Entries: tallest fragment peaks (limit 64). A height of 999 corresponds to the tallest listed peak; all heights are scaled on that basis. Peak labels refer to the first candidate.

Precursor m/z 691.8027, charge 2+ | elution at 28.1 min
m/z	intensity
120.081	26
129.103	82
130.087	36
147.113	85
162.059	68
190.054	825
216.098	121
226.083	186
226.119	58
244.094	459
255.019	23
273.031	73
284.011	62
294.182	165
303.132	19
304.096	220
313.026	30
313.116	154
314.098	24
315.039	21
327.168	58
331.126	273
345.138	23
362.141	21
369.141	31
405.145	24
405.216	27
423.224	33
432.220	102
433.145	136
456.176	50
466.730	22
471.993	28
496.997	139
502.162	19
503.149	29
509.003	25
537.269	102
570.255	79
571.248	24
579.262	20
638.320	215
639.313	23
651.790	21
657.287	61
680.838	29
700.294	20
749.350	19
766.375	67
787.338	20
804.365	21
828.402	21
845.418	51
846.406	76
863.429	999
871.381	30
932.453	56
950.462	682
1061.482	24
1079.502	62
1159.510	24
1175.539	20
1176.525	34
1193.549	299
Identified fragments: y7 863.429, b1 190.054, y8 950.462, NE internal 244.094, y10 1193.549, NES internal 331.126, b2 304.096, y5 638.320, NE-H2O internal 226.083, y2 294.182, NES-H2O internal 313.116, b3 433.145, TN internal 216.098, y7(2+) 432.220, y4 537.269, y1 147.113, y1-H2O 129.103, PQTNE internal 570.255, y7-NH3 846.406, a1 162.059, y6 766.375, y9 1079.502, PQ internal 226.119, PQT internal 327.168, y8-H2O 932.453, y7-H2O 845.418, b4-CH4SO 456.176, y1-NH3 130.087, y10-NH3 1176.525, y3 423.224, b3-CH4SO 369.141, b4-NH3 503.149, y3-H2O 405.216, imm. F 120.081, a3 405.145, y8-H2O(2+) 466.730, y10-H2O 1175.539, b4-H2O 502.162, y6-NH3 749.350
ID: (ac)-M(ox)NESPQTNEFK (99%)
Modifications: acetylation on the N-terminus and oxidation on M1 | Calculated mass: 1381.5820 Da | Precursor mass error: +6.4 ppm | Matched intensity: 88% | Bonds covered: 10 of 10

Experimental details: The origin of the sample is Homo sapiens. Digest: trypsin. The spectra were recorded with HCD fragmentation.